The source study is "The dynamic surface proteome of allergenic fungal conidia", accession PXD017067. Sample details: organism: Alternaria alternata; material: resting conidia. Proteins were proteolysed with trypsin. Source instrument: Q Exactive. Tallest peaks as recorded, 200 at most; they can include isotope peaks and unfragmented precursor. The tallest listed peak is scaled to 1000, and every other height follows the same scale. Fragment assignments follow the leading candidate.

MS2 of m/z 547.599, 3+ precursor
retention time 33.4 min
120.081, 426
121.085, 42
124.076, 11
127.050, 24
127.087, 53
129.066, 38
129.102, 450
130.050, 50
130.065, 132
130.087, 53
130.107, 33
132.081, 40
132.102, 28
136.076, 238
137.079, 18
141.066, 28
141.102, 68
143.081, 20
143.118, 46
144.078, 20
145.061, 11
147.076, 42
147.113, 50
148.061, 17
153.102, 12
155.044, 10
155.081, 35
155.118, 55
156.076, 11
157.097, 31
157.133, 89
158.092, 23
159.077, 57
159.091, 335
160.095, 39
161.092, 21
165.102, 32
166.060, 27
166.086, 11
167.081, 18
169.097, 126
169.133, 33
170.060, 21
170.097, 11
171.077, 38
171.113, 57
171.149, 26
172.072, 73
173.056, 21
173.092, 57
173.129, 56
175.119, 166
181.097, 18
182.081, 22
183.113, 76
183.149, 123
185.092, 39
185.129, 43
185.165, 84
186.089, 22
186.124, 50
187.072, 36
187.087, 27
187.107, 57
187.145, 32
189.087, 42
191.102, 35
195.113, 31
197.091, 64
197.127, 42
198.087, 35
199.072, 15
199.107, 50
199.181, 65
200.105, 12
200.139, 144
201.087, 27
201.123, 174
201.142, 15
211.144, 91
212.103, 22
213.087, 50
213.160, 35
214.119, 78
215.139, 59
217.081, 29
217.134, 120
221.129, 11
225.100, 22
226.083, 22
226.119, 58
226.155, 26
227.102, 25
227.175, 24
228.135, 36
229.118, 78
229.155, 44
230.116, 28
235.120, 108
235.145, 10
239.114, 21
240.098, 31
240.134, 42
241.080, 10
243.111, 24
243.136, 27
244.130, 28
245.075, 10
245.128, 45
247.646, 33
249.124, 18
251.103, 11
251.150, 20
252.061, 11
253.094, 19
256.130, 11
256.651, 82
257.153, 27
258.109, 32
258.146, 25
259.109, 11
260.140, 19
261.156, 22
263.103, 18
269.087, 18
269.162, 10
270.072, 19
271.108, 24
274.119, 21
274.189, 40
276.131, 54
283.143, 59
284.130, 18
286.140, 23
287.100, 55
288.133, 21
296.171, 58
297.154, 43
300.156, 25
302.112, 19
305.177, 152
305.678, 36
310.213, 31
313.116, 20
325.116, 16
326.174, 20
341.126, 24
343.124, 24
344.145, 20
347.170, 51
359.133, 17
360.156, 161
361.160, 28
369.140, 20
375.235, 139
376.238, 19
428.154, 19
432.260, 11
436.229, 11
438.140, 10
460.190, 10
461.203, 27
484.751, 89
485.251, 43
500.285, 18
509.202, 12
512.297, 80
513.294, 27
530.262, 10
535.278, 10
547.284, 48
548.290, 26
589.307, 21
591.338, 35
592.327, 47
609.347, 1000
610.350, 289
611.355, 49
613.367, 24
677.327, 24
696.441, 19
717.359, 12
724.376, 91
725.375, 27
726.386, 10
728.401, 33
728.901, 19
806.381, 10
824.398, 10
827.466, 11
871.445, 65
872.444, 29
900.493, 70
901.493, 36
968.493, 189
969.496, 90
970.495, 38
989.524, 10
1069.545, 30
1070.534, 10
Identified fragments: y1 +R = 175.119, y2 +V = 274.189, y3 +T = 375.235, y4 +H = 512.297, y4 2+ = 256.651, y5 +P = 609.347, y5 2+ = 305.177, y6 +D = 724.376, y7 +F = 871.445, y7 2+ = 436.229, y8 +P = 968.493, y8 2+ = 484.751, y9 +T = 1069.545, y9 2+ = 535.278, b2 +VN = 214.119, y1-NH3 = 158.092, y4-H2O 2+ = 247.646, y5-H2O = 591.338, y5-H2O 2+ = 296.171, b2-NH3 = 197.091, b4-NH3 = 369.140, a2 = 186.124, internal-NG-CO = 144.078, internal-GD-CO = 145.061, internal-TP-CO = 171.113, internal-NG = 172.072, internal-GD = 173.056, internal-TV-CO = 173.129, internal-TP-H2O = 181.097, internal-TV-H2O = 183.113, internal-DP-CO = 185.092, internal-TP = 199.107, internal-TV = 201.123, internal-DP = 213.087, internal-PF-CO = 217.134, internal-PH = 235.120, internal-HT = 239.114, internal-PF = 245.128, internal-WT-CO = 260.140, internal-FD = 263.103, internal-DW-CO = 274.119, internal-NGD = 287.100, internal-WT = 288.133, internal-DW = 302.112, internal-GDW = 359.133, internal-PFD = 360.156, internal-TPFD = 461.203, imm F = 120.081, imm W = 159.091, imm F iso1 = 121.085, imm W iso1 = 160.095, y4 2+ iso1 = 257.153, y5 2+ iso1 = 305.678, internal-PFD iso1 = 361.160, y3 iso1 = 376.238, y8 2+ iso1 = 485.251, y5 iso1 = 610.350, y5 iso2 = 611.355, y6 iso1 = 725.375, y7 iso1 = 872.444, y8 iso1 = 969.496, y8 iso2 = 970.495
Leading candidate: VNGDWTPFDPHTVR [near certain, 99%]
Formula: C74H105N21O22 | Intensity explained: 51% | Cleavages seen: 10 of 13 | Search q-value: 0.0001 | Neutral mass: 1639.775 Da | Specificity: one end was not made by the enzyme